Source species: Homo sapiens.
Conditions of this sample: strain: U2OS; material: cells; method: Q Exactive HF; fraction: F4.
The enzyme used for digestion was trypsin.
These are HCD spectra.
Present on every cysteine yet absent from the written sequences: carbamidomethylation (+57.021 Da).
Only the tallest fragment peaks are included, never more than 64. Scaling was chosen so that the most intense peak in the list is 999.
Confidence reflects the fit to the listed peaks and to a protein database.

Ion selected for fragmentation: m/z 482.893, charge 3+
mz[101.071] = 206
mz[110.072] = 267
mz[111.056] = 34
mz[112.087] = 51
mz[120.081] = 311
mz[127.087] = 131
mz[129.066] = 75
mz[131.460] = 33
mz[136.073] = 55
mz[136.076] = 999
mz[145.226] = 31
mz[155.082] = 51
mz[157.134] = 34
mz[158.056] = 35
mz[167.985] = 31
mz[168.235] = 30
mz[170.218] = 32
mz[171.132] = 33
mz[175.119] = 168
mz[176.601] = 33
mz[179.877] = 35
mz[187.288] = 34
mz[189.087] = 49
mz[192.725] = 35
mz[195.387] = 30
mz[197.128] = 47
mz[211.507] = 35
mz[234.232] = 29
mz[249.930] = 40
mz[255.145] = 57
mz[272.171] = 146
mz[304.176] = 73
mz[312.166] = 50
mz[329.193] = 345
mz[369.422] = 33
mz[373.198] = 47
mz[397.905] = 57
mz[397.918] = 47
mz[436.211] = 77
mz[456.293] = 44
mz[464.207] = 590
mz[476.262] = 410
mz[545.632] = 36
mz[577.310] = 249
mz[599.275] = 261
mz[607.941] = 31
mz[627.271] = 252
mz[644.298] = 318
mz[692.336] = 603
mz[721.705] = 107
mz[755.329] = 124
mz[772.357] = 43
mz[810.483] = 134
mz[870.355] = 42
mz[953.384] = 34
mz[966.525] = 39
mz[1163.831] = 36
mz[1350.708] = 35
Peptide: RFCYQN(deam)TFGPR 99%
Modifications: deamidation on N6 | Chemical formula: C64H91N19O18S | Monoisotopic mass: 1445.6510 Da | Species: Homo sapiens | Precursor neutral mass: 1445.657 Da | Order not fixed by the main ion series: R1-F2
Fragment ions: Y immonium at 136.076, y6 at 692.336, b3 at 464.207, y4 at 476.262, y3 at 329.193, F immonium at 120.081, a4 at 599.275, b4 at 627.271, y5 at 577.310, Q immonium at 101.071, y1 at 175.119, y2 at 272.171, internal GP-CO at 127.087, b5 at 755.329, a3 at 436.211, b2 at 304.176, y2-NH3 at 255.145, R-NH3 immonium at 112.087, internal GP at 155.082, y3-NH3 at 312.166, b6 at 870.355, b7-H2O at 953.384